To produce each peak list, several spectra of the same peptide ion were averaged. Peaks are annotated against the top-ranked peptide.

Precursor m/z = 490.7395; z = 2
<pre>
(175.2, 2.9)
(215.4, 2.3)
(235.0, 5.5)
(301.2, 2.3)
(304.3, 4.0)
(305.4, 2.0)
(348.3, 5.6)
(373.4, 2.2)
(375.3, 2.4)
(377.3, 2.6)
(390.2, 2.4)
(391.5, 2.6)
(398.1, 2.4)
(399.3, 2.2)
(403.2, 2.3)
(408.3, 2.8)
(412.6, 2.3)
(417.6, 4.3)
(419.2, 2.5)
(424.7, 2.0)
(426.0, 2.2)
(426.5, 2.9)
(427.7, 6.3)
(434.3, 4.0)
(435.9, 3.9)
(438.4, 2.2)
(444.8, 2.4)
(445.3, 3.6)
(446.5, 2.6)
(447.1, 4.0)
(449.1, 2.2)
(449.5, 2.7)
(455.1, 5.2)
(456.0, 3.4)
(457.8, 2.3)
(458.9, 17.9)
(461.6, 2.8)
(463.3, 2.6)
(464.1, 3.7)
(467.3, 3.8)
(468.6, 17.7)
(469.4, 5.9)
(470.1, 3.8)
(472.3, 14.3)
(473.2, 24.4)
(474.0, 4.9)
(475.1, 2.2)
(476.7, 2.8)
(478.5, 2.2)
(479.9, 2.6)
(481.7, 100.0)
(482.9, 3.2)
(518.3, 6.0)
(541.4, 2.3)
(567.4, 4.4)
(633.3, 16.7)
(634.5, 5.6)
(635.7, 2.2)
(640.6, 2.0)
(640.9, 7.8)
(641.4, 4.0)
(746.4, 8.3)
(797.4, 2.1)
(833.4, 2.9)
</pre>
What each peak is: 175.2 [y(1)]; 235.0 [b(2)]; 304.3 [y(2)]; 348.3 [b(3)]; 463.3 [b(4)]; 481.7 [p-H2O^2]; 518.3 [y(4)]; 633.3 [y(5)]; 746.4 [y(6)]; 833.4 [y(7)]
Leading candidate: M[Oxidation]SLDTIER
Certainty: 99%
Modifications: oxidation on M1
Formula: C39H69N11O16S
Monoisotopic mass: 979.4644 Da
Explained intensity: 40%
Backbone bonds with an ion: 6 of 7
From protein: Carnitine O-palmitoyltransferase 1, muscle isoform (Cpt1b, Q63704)
Location: 407-414
Protein's organism: Rattus norvegicus

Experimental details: The material is from Rattus norvegicus. MS2 fragmentation method: CID. Fragment m/z values are accurate only to about 0.5.